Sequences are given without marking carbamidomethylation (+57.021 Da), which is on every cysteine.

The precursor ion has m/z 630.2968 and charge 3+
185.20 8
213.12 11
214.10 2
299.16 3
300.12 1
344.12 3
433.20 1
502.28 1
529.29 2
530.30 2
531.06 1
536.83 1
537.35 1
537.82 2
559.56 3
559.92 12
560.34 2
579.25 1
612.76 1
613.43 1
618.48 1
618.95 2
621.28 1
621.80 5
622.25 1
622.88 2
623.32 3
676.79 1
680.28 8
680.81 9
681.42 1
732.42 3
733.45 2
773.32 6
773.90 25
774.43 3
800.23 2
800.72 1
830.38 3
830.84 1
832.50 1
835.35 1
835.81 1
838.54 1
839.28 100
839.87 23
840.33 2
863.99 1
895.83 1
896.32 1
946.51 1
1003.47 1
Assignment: VIMWDSGNSVGDVSGHTK (prob. 90%)
Intensity explained: 55%
Backbone bonds with an ion: 4 of 17
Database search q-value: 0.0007
Source protein: Intraflagellar transport protein 122 homolog (AB1Y20_010272, A0AB34K4D8)
Residues: 136-153
Protein's organism: Prymnesium parvum
Precursor neutral mass: 1887.869 Da
Order taken from the database: V1-I2, D5-S6, G7-K18
Peak identities:
185.20 8 a(2)
213.12 11 b(2)
214.10 2 none
299.16 3 none
300.12 1 none
344.12 3 b(3)
433.20 1 none
502.28 1 none
529.29 2 none
530.30 2 none
531.06 1 none
536.83 1 none
537.35 1 none
537.82 2 none
559.56 3 none
559.92 12 y(16)^3
560.34 2 none
579.25 1 none
612.76 1 none
613.43 1 none
618.48 1 none
618.95 2 none
621.28 1 none
621.80 5 none
622.25 1 none
622.88 2 none
623.32 3 none
676.79 1 none
680.28 8 y(14)^2
680.81 9 none
681.42 1 none
732.42 3 b(6)
733.45 2 none
773.32 6 y(15)^2
773.90 25 none
774.43 3 none
800.23 2 none
800.72 1 none
830.38 3 none
830.84 1 none
832.50 1 none
835.35 1 none
835.81 1 none
838.54 1 none
839.28 100 y(16)^2
839.87 23 none
840.33 2 none
863.99 1 none
895.83 1 none
896.32 1 none
946.51 1 none
1003.47 1 none

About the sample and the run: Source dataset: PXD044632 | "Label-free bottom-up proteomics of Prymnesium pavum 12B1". In terms of species, the sample is from Prymnesium parvum. Bottom-up label-free proteomics of the haptophyte alga Prymnesium parvum strain 12B1, aimed at finding tryptic peptides that confirm expression of the putative giant PKZILLA polyketide synthase proteins. One cell pellet was digested and injected three times as technical replicates. Conditions of this sample: strain: 12B1; material: lyophilized cell pellet; extract: tryptic peptides (urea/SDS lysate). Peptides were produced with trypsin as the protease. Acquisition: CID on Orbitrap Fusion. Low-resolution MS/MS; allow 0.5 m/z on fragment masses.